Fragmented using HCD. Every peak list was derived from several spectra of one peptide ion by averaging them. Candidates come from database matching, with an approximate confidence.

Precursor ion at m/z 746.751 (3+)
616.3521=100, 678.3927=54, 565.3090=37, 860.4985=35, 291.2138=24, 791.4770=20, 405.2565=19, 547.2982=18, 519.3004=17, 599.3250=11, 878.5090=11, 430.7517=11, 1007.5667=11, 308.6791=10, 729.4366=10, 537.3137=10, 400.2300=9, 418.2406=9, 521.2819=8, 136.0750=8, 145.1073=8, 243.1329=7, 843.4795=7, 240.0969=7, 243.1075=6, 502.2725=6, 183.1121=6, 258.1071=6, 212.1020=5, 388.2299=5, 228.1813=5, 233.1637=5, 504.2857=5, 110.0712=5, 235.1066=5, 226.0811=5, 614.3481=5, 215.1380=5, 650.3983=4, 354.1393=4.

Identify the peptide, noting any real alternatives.
(itraq4)-ATTFLLSFLEQNLPNNK(itraq4) [99%]

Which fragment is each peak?
616.35 (y4); 678.39 (b5); 565.31 (b4); 860.50 (b7-H2O); 291.21 (y1); 791.48 (b6); 405.26 (y2); 547.30 (b4-H2O); 519.30 (y3); 599.33 (y4-NH3); 878.51 (b7); 1007.57 (b8-H2O); 308.68 (y4^2+); 729.44 (y5); 537.31 (a4); 400.23 (b3-H2O); 418.24 (b3); 145.11 (whole tag); 243.13 (LE internal); 843.48 (y6); 240.10 (EQ-H2O internal); 243.11 (QN internal); 502.27 (y3-NH3); 258.11 (EQ internal); 212.10 (PN internal); 388.23 (y2-NH3); 235.11 (SF internal); 215.14 (LE-CO internal); 650.40 (a5)